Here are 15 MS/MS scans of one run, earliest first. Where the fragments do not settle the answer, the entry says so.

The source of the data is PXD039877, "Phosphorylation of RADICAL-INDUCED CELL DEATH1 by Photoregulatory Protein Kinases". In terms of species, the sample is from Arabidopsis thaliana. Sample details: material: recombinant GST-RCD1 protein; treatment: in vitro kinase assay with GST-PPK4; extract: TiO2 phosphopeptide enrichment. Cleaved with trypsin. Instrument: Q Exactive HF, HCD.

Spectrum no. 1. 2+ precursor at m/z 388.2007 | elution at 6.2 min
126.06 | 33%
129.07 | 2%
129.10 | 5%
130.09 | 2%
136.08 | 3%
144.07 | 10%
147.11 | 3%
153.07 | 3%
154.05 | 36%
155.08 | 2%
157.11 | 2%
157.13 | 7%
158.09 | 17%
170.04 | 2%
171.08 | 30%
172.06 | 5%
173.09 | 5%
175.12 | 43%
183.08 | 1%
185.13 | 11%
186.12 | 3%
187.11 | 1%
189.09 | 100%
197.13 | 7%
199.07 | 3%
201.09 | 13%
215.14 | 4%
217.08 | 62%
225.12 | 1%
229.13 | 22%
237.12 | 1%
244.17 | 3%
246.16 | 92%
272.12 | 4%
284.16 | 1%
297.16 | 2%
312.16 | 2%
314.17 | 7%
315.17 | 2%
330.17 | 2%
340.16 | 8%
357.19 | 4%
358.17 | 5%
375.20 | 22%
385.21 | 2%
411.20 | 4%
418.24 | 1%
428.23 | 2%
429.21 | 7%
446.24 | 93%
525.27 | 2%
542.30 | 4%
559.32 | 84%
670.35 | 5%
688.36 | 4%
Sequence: SEIAEAR [99%]
Chemical formula: C31H54N10O13
Fragment matches: 157.11 (y1-18); 157.13 (IA-28 internal); 158.09 (y1-17); 173.09 (AE-28 internal); 175.12 (y1); 183.08 (AE-18 internal); 185.13 (IA internal); 189.09 (a2); 199.07 (b2-18); 201.09 (AE internal); 217.08 (b2); 229.13 (y2-17); 246.16 (y2); 272.12 (AEA internal); 312.16 (b3-18); 314.17 (EIA internal); 330.17 (b3); 357.19 (y3-18); 358.17 (y3-17); 375.20 (y3); 385.21 (IAEA internal); 428.23 (y4-18); 429.21 (y4-17); 446.24 (y4); 542.30 (y5-17); 559.32 (y5); 670.35 (y6-18); 688.36 (y6)

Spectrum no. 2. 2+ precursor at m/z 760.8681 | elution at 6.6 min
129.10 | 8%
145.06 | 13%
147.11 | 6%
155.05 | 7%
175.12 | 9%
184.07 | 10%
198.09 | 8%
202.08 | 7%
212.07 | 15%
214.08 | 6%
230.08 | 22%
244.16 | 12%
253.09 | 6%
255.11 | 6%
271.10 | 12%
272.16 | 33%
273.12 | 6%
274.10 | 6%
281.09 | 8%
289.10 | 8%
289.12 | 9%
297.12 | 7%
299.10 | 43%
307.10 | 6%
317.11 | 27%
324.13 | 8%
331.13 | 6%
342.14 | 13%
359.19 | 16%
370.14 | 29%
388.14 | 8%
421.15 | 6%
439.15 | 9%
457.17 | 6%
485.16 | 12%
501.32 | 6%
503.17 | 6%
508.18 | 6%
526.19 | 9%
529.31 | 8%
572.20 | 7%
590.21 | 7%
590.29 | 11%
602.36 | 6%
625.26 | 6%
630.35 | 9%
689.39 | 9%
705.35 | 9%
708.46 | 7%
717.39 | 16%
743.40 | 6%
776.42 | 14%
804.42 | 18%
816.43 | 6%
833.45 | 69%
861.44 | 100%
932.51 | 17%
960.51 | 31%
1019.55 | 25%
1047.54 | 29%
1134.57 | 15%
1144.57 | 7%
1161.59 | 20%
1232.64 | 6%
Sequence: GSGSANS(+27.99)VGSSTTRPK [50%]; alternatively GSGSANSVGSS(+27.99)TTRPK [15%]; alternatively GSGSANSVGSST(+27.99)TRPK [10%]; alternatively GSGSANSVGS(+27.99)STTRPK [5%]
Fragment matches (top candidate): 129.10 (y1-18); 145.06 (b2); 147.11 (y1); 184.07 (b3-18); 202.08 (b3); 244.16 (y2); 255.11 (SAN-18 internal); 271.10 (b4-18); 273.12 (SAN internal); 289.12 (b4); 342.14 (b5-18); 388.14 (SANS(+27.99) internal); 457.17 (b6-17); 501.32 (y4); 572.20 (b7-17); 602.36 (y5); 689.39 (y6); 776.42 (y7); 816.43 (y8-17); 833.45 (y8); 932.51 (y9); 1047.54 (y10); 1144.57 (y11-17); 1161.59 (y11); 1232.64 (y12)

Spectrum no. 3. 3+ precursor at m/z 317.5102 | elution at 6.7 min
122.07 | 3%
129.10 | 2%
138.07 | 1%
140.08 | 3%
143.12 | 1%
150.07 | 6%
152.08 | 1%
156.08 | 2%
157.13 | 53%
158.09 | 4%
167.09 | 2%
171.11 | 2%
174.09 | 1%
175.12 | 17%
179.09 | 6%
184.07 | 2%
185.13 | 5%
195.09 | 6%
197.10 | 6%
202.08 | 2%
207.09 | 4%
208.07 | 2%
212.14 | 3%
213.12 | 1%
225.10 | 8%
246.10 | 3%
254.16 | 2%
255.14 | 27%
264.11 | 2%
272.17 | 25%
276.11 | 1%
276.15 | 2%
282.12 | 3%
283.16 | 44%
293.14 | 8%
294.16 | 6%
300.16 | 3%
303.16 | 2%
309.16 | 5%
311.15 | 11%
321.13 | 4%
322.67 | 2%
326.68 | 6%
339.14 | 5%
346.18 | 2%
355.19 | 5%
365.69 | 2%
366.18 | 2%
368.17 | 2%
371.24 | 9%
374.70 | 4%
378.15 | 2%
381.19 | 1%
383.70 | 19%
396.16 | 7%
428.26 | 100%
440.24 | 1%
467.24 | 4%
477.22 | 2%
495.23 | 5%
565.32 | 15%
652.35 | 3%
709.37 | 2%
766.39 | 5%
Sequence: ALGGSHGVPR [99%]
Chemical formula: C40H67N15O12
Fragment matches: 143.12 (LG-28 internal); 157.13 (a2); 158.09 (y1-17); 167.09 (HG-28 internal); 171.11 (LG internal); 175.12 (y1); 184.07 (GGS-18 internal); 185.13 (b2); 195.09 (HG internal); 197.10 (SH-28 internal); 202.08 (GGS internal); 207.09 (SH-18 internal); 225.10 (SH internal); 254.16 (y2-18); 255.14 (y2-17); 264.11 (GSH-18 internal); 272.17 (y2); 282.12 (GSH internal); 283.16 (y5^2); 294.16 (HGV internal); 326.68 (y6^2); 339.14 (GGSH internal); 346.18 (y7-18^2); 355.19 (y7^2); 371.24 (y3); 374.70 (y8-18^2); 381.19 (SHGV internal); 383.70 (y8^2); 428.26 (y4); 440.24 (y9^2); 565.32 (y5); 652.35 (y6); 709.37 (y7); 766.39 (y8)

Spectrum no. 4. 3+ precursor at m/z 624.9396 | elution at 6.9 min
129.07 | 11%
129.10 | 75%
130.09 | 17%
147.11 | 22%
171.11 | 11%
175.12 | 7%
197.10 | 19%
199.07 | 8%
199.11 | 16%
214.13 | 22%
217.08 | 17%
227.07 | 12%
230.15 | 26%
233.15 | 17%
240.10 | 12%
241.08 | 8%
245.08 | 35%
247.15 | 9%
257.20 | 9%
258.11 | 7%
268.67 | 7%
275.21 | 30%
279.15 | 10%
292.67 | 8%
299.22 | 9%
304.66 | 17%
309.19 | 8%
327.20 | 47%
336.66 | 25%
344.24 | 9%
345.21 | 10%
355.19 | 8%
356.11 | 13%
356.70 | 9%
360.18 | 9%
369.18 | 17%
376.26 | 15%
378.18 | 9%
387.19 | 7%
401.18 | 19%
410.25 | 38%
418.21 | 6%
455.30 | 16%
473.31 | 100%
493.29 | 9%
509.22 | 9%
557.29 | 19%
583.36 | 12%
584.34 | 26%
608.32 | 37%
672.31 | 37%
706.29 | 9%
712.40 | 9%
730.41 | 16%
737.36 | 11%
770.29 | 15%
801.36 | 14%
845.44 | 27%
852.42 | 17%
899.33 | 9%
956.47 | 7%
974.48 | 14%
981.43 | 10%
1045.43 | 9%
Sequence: GRLT(+79.97)M(+15.99)DEEDEQPTKK [98%]
Chemical formula: C72H122N21O33PS
Fragment matches: 129.10 (y1-18); 130.09 (y1-17); 147.11 (y1); 171.11 (PT-28 internal); 197.10 (b2-17); 199.11 (PT internal); 214.13 (b2); 217.08 (DE-28 internal); 227.07 (DE-18 internal); 230.15 (TK internal); 240.10 (EQ-18 internal); 245.08 (DE internal); 257.20 (y2-18); 258.11 (EQ internal); 275.21 (y2); 279.15 (b5-98^2); 292.67 (y5-17^2); 299.22 (a3); 309.19 (PTK-18 internal); 327.20 (PTK internal); 336.66 (b6-98^2); 356.70 (y6-18^2); 376.26 (y3); 401.18 (b7-98^2); 410.25 (b4-98); 455.30 (y4-18); 473.31 (y4); 557.29 (b5-98); 583.36 (y5-18); 584.34 (y5-17); 672.31 (b6-98); 706.29 (b6-64); 712.40 (y6-18); 730.41 (y6); 770.29 (b6); 801.36 (b7-98); 845.44 (y7); 899.33 (b7); 956.47 (y8-18); 974.48 (y8); 1045.43 (b9-98)

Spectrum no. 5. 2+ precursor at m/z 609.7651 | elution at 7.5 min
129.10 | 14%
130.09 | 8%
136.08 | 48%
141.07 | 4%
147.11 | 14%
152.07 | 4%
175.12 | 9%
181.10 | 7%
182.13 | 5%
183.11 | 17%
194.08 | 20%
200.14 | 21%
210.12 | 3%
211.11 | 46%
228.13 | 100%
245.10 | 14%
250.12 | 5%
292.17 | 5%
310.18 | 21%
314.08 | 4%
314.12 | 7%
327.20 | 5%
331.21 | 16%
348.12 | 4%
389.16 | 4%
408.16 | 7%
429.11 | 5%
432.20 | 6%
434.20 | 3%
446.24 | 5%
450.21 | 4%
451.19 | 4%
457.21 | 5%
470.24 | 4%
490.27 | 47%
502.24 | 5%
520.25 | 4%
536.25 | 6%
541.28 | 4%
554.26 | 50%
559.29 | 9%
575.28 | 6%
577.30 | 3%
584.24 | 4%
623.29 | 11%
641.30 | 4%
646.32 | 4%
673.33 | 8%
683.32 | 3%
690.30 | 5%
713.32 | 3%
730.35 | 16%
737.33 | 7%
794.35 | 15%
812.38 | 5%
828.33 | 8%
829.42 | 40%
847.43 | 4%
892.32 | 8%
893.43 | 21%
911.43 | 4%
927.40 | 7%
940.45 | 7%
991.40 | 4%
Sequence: VQVGNS(+79.97)PM(+15.99)YK [85%]
Chemical formula: C49H80N13O19PS
Fragment matches: 129.10 (y1-18); 130.09 (y1-17); 136.08 (imm Y); 147.11 (y1); 200.14 (a2); 210.12 (b2-18); 211.11 (b2-17); 228.13 (b2); 245.10 (PM(+15.99) internal); 292.17 (y2-18); 310.18 (y2); 327.20 (b3); 408.16 (PM(+15.99)Y internal); 457.21 (y3); 490.27 (y4-64); 536.25 (y4-18); 554.26 (y4); 623.29 (y5-98); 737.33 (y6-98); 794.35 (y7-98); 828.33 (y7-64); 892.32 (y7); 893.43 (y8-98); 927.40 (y8-64); 991.40 (y8)

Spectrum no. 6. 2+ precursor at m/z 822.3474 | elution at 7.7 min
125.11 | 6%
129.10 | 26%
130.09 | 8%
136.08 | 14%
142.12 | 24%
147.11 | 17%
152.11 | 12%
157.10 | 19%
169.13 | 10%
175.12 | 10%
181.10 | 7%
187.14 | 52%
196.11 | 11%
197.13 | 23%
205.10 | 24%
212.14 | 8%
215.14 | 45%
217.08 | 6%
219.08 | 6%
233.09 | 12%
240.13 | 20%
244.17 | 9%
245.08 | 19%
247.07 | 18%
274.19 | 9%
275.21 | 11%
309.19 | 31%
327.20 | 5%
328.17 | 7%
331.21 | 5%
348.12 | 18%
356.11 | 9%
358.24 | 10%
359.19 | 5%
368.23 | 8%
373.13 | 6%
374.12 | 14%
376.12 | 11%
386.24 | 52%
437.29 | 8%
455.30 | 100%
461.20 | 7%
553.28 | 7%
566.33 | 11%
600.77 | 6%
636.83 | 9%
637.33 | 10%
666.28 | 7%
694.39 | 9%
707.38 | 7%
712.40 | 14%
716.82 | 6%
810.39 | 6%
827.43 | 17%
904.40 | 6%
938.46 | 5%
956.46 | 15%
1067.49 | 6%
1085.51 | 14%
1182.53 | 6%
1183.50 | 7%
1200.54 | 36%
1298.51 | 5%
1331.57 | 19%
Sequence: LTMDEEDEQPT(+79.97)KK [99%]
Chemical formula: C64H107N16O30PS
Fragment matches: 129.10 (y1-18); 130.09 (y1-17); 147.11 (y1); 187.14 (a2); 197.13 (b2-18); 205.10 (TM-28 internal); 215.14 (b2); 217.08 (DE-28 internal); 219.08 (MD-28 internal); 233.09 (TM internal); 245.08 (DE internal); 247.07 (MD internal); 275.21 (y2); 328.17 (b3-18); 348.12 (TMD internal); 356.11 (DEE-18 internal); 358.24 (y3-98); 373.13 (DEQ internal); 374.12 (DEE internal); 376.12 (MDE internal); 455.30 (y4-98); 461.20 (b4); 553.28 (y4); 600.77 (y10-98^2); 666.28 (y11-98^2); 712.40 (y6-98); 716.82 (y12-98^2); 810.39 (y6); 827.43 (y7-98); 956.46 (y8-98); 1085.51 (y9-98); 1183.50 (y9); 1200.54 (y10-98); 1298.51 (y10); 1331.57 (y11-98)

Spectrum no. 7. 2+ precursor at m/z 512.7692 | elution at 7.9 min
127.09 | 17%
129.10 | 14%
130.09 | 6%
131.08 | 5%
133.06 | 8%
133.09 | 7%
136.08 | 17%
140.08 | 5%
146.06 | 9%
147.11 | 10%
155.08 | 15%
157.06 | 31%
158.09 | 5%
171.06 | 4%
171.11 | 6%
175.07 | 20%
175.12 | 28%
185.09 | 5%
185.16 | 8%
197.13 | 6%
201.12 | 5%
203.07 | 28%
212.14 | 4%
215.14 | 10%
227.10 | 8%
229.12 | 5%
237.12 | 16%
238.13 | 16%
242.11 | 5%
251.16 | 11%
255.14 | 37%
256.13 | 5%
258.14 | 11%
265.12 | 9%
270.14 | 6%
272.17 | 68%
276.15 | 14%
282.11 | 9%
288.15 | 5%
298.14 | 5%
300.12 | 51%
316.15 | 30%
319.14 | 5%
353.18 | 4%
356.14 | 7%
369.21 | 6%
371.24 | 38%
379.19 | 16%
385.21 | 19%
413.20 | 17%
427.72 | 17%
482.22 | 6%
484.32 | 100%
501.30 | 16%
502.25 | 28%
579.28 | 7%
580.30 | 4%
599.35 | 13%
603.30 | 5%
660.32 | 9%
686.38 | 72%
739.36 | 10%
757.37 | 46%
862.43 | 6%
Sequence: LGPPGTPEEK [99%]
Chemical formula: C45H73N11O16
Fragment matches: 129.10 (y1-18); 130.09 (y1-17); 147.11 (y1); 171.11 (b2); 258.14 (y2-18); 276.15 (y2); 379.19 (y7^2); 427.72 (y8^2); 502.25 (y4); 603.30 (y5); 660.32 (y6); 739.36 (y7-18); 757.37 (y7)

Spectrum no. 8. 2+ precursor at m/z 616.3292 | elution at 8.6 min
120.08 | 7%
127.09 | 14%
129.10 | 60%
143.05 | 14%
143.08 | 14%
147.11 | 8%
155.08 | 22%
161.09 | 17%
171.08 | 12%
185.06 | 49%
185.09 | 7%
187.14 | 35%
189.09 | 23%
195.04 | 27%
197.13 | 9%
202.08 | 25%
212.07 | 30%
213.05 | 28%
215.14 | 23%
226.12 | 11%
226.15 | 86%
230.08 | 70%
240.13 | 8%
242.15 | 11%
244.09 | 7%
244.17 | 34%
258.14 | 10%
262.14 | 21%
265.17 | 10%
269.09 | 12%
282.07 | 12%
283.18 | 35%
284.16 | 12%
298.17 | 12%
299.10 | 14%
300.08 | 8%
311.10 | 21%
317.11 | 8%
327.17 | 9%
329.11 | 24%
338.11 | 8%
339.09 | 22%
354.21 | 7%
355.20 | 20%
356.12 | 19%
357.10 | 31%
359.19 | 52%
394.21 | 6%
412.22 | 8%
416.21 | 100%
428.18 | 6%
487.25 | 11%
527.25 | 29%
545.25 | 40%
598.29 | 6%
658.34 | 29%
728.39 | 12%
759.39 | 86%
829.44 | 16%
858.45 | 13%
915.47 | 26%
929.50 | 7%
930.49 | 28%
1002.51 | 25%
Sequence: STITTLQN(+0.98)QPK [85%]
Chemical formula: C52H90N14O20
Fragment matches: 129.10 (y1-18); 147.11 (y1); 161.09 (a2); 171.08 (b2-18); 189.09 (b2); 226.15 (y2-18); 244.17 (y2); 284.16 (b3-18); 354.21 (y3-18); 355.20 (y3-17); 487.25 (y4); 728.39 (y6); 829.44 (y7); 930.49 (y8)

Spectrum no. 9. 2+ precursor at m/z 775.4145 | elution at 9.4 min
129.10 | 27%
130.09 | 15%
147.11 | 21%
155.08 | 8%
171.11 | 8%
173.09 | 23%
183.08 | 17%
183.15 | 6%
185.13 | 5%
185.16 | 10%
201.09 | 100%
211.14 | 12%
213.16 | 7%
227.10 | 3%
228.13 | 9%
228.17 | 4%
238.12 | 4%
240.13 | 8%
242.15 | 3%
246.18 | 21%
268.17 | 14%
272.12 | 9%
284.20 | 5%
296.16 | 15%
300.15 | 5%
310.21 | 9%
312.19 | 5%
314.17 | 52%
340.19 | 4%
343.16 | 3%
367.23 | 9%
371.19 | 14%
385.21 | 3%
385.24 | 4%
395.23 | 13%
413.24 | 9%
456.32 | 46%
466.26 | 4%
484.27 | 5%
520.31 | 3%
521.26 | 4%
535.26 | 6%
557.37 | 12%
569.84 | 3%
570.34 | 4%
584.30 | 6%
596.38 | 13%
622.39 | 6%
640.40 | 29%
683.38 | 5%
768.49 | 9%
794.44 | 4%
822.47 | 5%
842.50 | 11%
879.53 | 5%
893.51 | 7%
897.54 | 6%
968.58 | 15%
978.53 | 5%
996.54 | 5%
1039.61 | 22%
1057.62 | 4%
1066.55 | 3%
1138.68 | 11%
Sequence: EAIVAAEKT(+79.97)TPLVK [75%]; alternatively EAIVAAEKTT(+79.97)PLVK [25%]
Fragment matches (top candidate): 129.10 (y1-18); 130.09 (y1-17); 147.11 (y1); 171.11 (VA internal); 173.09 (a2); 183.08 (b2-18); 183.15 (PL-28 internal); 185.13 (AI internal); 185.16 (IV-28 internal); 201.09 (b2); 211.14 (PL internal); 213.16 (IV internal); 228.17 (y2-18); 242.15 (VAA internal); 246.18 (y2); 272.12 (AAE internal); 284.20 (AIV internal); 296.16 (b3-18); 310.21 (PLV internal); 312.19 (TPL internal); 314.17 (b3); 371.19 (VAAE internal); 385.24 (a4); 395.23 (b4-18); 413.24 (b4); 456.32 (y4); 466.26 (b5-18); 484.27 (b5); 520.31 (y10-98^2); 557.37 (y5); 569.84 (y11-98^2); 570.34 (y11-98^2 M+1); 640.40 (y6-98); 768.49 (y7-98); 794.44 (b8-18); 897.54 (y8-98); 968.58 (y9-98); 996.54 (b10-98); 1039.61 (y10-98); 1066.55 (y9); 1138.68 (y11-98)

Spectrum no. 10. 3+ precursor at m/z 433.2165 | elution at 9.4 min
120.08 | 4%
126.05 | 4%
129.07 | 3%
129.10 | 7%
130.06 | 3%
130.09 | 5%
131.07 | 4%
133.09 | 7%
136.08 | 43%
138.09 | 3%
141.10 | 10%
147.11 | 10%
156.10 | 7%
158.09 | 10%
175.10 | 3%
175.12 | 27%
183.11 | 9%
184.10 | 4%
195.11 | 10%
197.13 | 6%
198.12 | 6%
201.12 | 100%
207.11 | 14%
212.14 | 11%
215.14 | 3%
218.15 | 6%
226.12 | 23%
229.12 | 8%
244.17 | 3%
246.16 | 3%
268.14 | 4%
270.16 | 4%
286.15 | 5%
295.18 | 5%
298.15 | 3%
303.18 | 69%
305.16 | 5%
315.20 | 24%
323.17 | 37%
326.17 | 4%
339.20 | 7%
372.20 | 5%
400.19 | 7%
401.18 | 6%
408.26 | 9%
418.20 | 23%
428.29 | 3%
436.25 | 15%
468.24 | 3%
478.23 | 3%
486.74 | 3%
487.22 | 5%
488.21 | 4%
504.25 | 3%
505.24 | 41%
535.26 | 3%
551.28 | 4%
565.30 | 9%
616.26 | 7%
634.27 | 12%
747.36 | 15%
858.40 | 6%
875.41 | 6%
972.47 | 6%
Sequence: DLPPQLESN(+0.98)GAR [99%]
Chemical formula: C54H88N16O21
Fragment matches: 129.07 (GA internal); 158.09 (y1-17); 175.12 (y1); 195.11 (PP internal); 198.12 (PQ-28 internal); 201.12 (a2); 226.12 (PQ internal); 229.12 (b2); 246.16 (y2); 286.15 (y3-17); 303.18 (y3); 323.17 (PPQ internal); 326.17 (b3); 339.20 (PQL internal); 400.19 (y4-18); 401.18 (y4-17); 418.20 (y4); 436.25 (LPPQ internal); 468.24 (PQLE internal); 478.23 (y9-17^2); 486.74 (y9^2); 487.22 (y5-18); 488.21 (y5-17); 505.24 (y5); 535.26 (y10^2); 551.28 (b5); 565.30 (PPQLE internal); 616.26 (y6-18); 634.27 (y6); 747.36 (y7); 858.40 (y8-17); 972.47 (y9)

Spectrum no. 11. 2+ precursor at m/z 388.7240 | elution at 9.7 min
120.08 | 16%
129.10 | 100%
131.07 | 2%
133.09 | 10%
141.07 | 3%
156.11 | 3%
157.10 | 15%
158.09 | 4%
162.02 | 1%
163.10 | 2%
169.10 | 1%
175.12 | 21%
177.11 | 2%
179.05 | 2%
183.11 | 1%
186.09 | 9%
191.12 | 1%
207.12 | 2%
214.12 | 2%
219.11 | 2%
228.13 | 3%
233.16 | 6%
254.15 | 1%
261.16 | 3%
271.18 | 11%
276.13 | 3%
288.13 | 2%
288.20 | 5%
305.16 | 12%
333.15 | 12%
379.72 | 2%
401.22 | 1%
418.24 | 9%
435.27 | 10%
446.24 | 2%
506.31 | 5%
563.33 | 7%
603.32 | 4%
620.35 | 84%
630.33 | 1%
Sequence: GVGGAFIR [99%]
Chemical formula: C35H57N11O9
Fragment matches: 120.08 (imm F); 129.10 (a2); 157.10 (b2); 158.09 (y1-17); 175.12 (y1); 186.09 (GGA internal); 191.12 (AF-28 internal); 214.12 (b3); 219.11 (AF internal); 233.16 (FI-28 internal); 261.16 (FI internal); 271.18 (y2-17); 276.13 (GAF internal); 288.20 (y2); 333.15 (GGAF internal); 379.72 (parent-18^2); 418.24 (y3-17); 435.27 (y3); 506.31 (y4); 563.33 (y5); 603.32 (y6-17); 620.35 (y6)

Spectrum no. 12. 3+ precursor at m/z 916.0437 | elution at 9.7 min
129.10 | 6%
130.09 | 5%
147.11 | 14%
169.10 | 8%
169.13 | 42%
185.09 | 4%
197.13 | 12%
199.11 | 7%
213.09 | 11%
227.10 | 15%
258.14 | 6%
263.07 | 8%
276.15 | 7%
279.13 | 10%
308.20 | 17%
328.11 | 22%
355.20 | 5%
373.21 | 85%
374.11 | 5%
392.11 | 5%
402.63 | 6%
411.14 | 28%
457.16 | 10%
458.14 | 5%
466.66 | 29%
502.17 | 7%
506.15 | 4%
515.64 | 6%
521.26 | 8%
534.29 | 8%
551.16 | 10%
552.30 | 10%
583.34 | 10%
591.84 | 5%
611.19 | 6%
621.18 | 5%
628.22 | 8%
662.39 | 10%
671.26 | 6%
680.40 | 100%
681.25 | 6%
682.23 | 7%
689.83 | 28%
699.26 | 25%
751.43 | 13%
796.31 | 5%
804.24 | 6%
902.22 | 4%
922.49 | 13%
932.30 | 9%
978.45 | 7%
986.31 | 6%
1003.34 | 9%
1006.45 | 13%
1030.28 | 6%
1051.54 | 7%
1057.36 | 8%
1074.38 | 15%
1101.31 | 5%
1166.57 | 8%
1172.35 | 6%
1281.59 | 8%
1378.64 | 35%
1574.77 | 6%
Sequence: M(+15.99)DENDS(+79.97)GGQAAPVPDDEGNAPPLPEK [95%]
Chemical formula: C109H169N30O49PS
Fragment matches: 129.10 (y1-18); 130.09 (y1-17); 147.11 (y1); 169.10 (AP internal); 169.13 (PV-28 internal); 185.09 (PD-28 internal); 197.13 (PV internal); 199.11 (PE-28 internal); 213.09 (PD internal); 227.10 (PE internal); 258.14 (y2-18); 263.07 (b2); 276.15 (y2); 308.20 (PPL internal); 328.11 (b3-64); 355.20 (y3-18); 373.21 (y3); 392.11 (b3); 457.16 (PDDE internal); 506.15 (b4); 534.29 (PPLPE internal); 583.34 (y5); 621.18 (b5); 628.22 (PDDEGN internal); 662.39 (y6-18); 680.40 (y6); 689.83 (y13^2); 751.43 (y7); 804.24 (b8-98); 902.22 (b8); 922.49 (y9); 932.30 (b9-98); 1003.34 (b10-98); 1030.28 (b9); 1051.54 (y10); 1074.38 (b11-98); 1101.31 (b10); 1166.57 (y11); 1172.35 (b11); 1281.59 (y12); 1378.64 (y13); 1574.77 (y15)

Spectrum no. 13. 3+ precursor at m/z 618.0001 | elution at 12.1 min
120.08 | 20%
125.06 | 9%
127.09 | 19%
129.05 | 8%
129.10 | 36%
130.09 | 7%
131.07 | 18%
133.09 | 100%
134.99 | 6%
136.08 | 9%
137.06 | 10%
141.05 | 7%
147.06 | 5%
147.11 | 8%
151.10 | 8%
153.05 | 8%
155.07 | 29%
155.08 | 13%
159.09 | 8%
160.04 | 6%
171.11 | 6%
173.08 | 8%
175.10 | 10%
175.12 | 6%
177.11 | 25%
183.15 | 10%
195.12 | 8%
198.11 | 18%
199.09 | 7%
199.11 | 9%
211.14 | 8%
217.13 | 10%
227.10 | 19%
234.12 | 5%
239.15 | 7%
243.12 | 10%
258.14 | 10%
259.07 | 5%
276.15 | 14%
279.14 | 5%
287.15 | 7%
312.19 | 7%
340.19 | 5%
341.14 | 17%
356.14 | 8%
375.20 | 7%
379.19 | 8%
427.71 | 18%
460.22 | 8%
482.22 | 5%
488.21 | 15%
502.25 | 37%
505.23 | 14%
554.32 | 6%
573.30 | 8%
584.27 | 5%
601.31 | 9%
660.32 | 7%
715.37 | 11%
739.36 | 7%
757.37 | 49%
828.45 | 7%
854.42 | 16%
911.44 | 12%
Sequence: VKPENFLLGPPGTPEEK [99%]
Chemical formula: C85H134N20O26
Fragment matches: 120.08 (imm F); 129.10 (y1-18); 130.09 (y1-17); 147.11 (y1); 211.14 (b2-17); 258.14 (y2-18); 276.15 (y2); 341.14 (PEN internal); 356.14 (PEE internal); 379.19 (y7^2); 427.71 (y8^2); 482.22 (PGTPE internal); 488.21 (PENF internal); 502.25 (y4); 660.32 (y6); 715.37 (b6); 739.36 (y7-18); 757.37 (y7); 828.45 (b7); 854.42 (y8); 911.44 (y9)

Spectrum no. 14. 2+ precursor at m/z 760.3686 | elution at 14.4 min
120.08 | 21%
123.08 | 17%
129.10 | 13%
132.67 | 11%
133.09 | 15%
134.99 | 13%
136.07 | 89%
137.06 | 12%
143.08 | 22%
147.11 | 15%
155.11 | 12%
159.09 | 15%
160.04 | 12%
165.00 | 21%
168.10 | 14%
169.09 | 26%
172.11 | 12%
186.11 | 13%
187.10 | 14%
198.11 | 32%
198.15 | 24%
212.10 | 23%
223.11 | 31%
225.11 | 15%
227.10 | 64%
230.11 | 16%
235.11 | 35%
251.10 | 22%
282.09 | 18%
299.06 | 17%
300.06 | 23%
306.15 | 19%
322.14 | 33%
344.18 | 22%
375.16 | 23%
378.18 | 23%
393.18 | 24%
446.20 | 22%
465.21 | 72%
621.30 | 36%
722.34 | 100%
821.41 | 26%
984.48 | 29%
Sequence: AASYAAYVTGVSC(+57.02)AK with an M+1 precursor [99%]
Chemical formula: C66H103N17O22S
Fragment matches: 129.10 (y1-18); 136.07 (imm Y); 143.08 (b2); 147.11 (y1); 212.10 (b3-18); 223.11 (SY-28 internal); 230.11 (b3); 235.11 (YA internal); 251.10 (SY internal); 322.14 (ASY internal); 375.16 (b4-18); 378.18 (y3); 393.18 (b4); 446.20 (b5-18); 465.21 (y4); 621.30 (y6); 722.34 (y7); 821.41 (y8); 984.48 (y9)

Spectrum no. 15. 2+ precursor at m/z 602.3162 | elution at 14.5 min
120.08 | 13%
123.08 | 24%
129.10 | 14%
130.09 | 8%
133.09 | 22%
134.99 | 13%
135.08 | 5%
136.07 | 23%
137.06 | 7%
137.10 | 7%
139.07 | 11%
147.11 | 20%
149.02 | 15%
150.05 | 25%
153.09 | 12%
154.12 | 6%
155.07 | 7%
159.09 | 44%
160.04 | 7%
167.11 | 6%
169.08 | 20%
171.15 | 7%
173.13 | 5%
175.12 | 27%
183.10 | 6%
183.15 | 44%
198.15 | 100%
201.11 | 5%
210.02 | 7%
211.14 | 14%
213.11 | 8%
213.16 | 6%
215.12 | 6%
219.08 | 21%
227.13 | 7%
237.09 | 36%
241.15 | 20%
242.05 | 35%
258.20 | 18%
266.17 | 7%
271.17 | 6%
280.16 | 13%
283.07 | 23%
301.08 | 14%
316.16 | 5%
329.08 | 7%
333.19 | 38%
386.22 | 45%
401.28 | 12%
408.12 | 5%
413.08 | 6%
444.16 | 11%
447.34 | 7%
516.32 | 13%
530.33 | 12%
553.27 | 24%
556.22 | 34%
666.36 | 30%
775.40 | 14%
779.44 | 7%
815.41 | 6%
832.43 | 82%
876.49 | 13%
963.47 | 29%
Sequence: (+27.99)-VIMGNMELLR [85%]
Chemical formula: C51H90N14O15S2
Fragment matches: 175.12 (y1); 213.16 (a2); 241.15 (b2); 271.17 (y2-17); 401.28 (y3); 530.33 (y4); 775.40 (y6); 815.41 (y7-17); 832.43 (y7); 963.47 (y8)